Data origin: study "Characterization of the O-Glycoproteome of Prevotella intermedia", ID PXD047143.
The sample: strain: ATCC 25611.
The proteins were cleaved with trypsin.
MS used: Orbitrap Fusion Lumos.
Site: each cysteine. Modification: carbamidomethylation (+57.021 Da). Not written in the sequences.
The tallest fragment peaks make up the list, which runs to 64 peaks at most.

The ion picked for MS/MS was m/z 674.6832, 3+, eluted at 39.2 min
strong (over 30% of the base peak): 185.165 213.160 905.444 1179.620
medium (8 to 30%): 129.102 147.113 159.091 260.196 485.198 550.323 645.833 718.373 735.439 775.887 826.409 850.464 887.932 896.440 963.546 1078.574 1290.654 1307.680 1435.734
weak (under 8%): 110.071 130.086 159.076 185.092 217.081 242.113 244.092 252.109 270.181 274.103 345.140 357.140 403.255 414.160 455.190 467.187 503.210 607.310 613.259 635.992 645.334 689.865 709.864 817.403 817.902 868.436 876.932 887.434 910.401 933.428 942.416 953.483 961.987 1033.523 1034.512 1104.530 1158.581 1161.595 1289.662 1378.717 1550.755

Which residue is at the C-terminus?
Residue: lysine (K).

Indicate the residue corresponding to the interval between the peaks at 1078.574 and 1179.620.
Subtraction gives 101.046, which matches the residue mass of threonine (T) (101.048).

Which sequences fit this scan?
VLGTTDGAQTDLDGKFE[+14.0157]LK
Match confidence: 90%

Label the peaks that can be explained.
y1-H2O at 129.102, y1-NH3 at 130.086, y1 at 147.113, int(GT) at 159.076, a2 at 185.165, b2 at 213.160, int(TD) at 217.081, int(DGA) at 244.092, y2 at 260.196, b3 at 270.181, int(TDG) at 274.103, int(QTD) at 345.140, y3 at 403.255, y4 at 550.323, y11-H2O(2+) at 645.334, y11-NH3(2+) at 645.833, y12(2+) at 689.865, y13-NH3(2+) at 709.864, y13(2+) at 718.373, y6 at 735.439, y14(2+) at 775.887, y15-H2O(2+) at 817.403, y15-NH3(2+) at 817.902, y15(2+) at 826.409, y7 at 850.464, y16(2+) at 876.932, y17-H2O(2+) at 896.440, y17(2+) at 905.444, y18(2+) at 961.987, y8 at 963.546, y9 at 1078.574, y10 at 1179.620, y11-H2O at 1289.662, y11-NH3 at 1290.654, y11 at 1307.680, y12 at 1378.717, y13 at 1435.734, y14 at 1550.755

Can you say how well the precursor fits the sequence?
A theoretical m/z of 674.6845 puts the error at -1.9 ppm.

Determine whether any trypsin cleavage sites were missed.
Missed sites: 1, after K15.

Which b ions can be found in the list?
b2 and b3.

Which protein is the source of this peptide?
TonB-dependent receptor plug domain protein/RagA protein (PIOMA14_I_1589, A0A0S3UKS1), residues 49 to 67 (shared; other genes: 13).